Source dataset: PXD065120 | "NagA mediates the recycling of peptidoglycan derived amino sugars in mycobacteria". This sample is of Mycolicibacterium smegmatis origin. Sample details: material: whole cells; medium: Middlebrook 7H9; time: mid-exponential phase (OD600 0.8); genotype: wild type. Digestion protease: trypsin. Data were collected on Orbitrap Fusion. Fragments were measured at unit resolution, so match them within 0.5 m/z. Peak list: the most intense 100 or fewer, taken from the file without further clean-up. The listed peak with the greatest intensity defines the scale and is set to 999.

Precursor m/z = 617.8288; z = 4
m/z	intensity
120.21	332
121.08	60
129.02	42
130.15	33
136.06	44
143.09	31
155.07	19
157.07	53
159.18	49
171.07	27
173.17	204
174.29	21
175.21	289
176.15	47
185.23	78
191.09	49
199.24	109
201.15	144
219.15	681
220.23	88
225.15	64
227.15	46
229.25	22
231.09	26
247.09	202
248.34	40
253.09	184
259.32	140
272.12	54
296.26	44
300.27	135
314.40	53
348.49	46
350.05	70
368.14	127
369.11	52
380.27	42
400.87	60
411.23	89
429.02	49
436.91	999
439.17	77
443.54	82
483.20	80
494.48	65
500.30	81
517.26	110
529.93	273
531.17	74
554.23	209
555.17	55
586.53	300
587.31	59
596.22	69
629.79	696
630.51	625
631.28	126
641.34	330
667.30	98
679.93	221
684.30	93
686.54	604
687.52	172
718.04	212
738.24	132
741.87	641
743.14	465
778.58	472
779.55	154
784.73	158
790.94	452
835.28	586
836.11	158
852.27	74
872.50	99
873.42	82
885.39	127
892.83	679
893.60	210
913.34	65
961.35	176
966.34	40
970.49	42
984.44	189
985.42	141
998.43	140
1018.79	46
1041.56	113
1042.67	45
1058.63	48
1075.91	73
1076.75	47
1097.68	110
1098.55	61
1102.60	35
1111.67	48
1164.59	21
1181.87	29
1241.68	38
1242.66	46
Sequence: VFADDHDLALISIADLIEWRR - 99%
Chemical formula: C112H174N30O33
Matched intensity: 62%
Bond coverage: 16 of 20
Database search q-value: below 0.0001
Species: Mycolicibacterium smegmatis
Measured neutral mass: 2467.286 Da
Identified fragments:
175.21 y(1)
517.26 y(3)
259.32 y(3)^2+
380.27 y(5)^2+
872.50 y(6)
436.91 y(6)^2+
1058.63 y(8)
529.93 y(8)^2+
586.53 y(9)^2+
629.79 y(10)^2+
686.54 y(11)^2+
743.14 y(12)^2+
778.58 y(13)^2+
835.28 y(14)^2+
892.83 y(15)^2+
961.35 y(16)^2+
641.34 y(16)^3+
1018.79 y(17)^2+
718.04 y(18)^3+
1111.67 y(19)^2+
247.09 b(2)
913.34 b(8)
984.44 b(9)
1097.68 b(10)
500.30 y(3)-NH3
970.49 y(7)-NH3
1041.56 y(8)-NH3
300.27 b(3)-H2O
667.30 b(6)-H2O
966.34 b(9)-H2O
219.15 a(2)
885.39 a(8)
741.87 b(14)^2+ or y(19)^3+
120.21 imm(F)
159.18 imm(W)
985.42 b(9) isotope
1042.67 y(8)-NH3 isotope
1098.55 b(10) isotope